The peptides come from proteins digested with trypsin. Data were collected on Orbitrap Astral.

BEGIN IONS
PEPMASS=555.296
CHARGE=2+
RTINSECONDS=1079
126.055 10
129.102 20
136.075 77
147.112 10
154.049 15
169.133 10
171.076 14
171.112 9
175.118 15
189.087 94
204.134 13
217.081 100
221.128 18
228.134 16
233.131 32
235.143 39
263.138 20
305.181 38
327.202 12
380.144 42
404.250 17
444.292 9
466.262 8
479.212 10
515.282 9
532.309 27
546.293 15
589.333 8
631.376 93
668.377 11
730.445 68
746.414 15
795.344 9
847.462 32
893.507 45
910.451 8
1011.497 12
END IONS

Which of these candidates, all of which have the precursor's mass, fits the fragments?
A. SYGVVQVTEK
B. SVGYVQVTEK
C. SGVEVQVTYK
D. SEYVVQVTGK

Option D. Match counts for b and y ions: 1 for A, 1 for B, 1 for C and 11 for D.

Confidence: 0.99
Marked peaks:
* 129.102 = y1-H2O
* 136.075 = Imm-Y
* 147.112 = y1
* 189.087 = a2
* 204.134 = y2
* 217.081 = b2
* 228.134 = int(VQ)
* 235.143 = int(YV-CO)
* 263.138 = int(YV)
* 305.181 = y3
* 327.202 = int(VVQ)
* 380.144 = b3
* 404.250 = y4
* 479.212 = b4
* 515.282 = y5-NH3
* 532.309 = y5
* 546.293 = prec-H2O(2+)
* 631.376 = y6
* 730.445 = y7
* 893.507 = y8